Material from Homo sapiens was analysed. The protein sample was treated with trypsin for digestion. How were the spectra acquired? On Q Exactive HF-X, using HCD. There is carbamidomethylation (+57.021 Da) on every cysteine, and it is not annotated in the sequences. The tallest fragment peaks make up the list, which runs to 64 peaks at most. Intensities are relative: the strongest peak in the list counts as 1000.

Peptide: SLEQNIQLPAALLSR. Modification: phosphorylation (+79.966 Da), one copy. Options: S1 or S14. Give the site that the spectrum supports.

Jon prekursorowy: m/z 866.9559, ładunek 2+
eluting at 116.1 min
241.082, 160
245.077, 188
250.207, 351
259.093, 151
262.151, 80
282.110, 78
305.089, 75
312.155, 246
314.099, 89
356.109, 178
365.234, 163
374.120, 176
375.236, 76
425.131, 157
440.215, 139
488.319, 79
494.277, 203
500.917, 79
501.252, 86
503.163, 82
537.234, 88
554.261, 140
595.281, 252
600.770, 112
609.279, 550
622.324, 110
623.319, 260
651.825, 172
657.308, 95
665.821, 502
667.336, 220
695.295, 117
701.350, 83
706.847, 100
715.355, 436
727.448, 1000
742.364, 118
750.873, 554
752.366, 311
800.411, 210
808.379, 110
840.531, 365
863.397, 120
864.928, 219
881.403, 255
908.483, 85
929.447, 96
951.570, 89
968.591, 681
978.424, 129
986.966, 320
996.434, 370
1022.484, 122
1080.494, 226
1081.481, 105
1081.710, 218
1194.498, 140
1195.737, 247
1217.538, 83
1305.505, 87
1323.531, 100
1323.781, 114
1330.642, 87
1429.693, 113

The modification must be on S1, not on S14, to fit y7 at 727.448, y8 at 840.531 and y9 at 968.591. S1 is the modified position, so the peptide reads S(+79.97)LEQNIQLPAALLSR.

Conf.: confident, 99%
Peak identities:
* 262.151 = y2
* 312.155 = b3-H3PO4
* 375.236 = y3
* 440.215 = b4-H3PO4
* 488.319 = y4
* 554.261 = b5-H3PO4
* 667.336 = b6-H3PO4
* 727.448 = y7
* 840.531 = y8
* 908.483 = b8-H3PO4
* 951.570 = y9-NH3
* 968.591 = y9
* 1323.781 = y12